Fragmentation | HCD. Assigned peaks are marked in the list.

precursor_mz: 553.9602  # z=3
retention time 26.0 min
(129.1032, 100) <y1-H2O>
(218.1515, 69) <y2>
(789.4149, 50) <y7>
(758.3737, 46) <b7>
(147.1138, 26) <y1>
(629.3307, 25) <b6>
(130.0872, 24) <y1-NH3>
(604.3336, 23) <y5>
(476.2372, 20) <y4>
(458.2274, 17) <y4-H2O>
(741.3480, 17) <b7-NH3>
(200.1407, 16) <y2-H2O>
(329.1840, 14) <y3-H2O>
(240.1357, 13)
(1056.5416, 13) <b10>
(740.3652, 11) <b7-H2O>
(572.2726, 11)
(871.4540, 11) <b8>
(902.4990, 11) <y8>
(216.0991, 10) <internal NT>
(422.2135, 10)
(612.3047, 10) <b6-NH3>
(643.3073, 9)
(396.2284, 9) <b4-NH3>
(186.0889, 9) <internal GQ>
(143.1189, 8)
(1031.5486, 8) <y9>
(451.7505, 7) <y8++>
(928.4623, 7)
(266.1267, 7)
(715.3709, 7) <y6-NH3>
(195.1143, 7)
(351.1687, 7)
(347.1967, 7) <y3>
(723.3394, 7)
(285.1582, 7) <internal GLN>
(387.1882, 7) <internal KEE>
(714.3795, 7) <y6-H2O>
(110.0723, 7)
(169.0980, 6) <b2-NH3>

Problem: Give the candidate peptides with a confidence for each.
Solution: KGLNTDELGQKEEAK (firm)

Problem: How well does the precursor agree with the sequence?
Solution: The calculated m/z equals 553.9565; accordingly, the error equals +6.8 ppm.

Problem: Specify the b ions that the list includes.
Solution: b6, b7, b8 and b10.

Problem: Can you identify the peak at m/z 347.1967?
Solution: Peak m/z 347.1967 -> y3: the last 3 residues (EAK), charge 1+.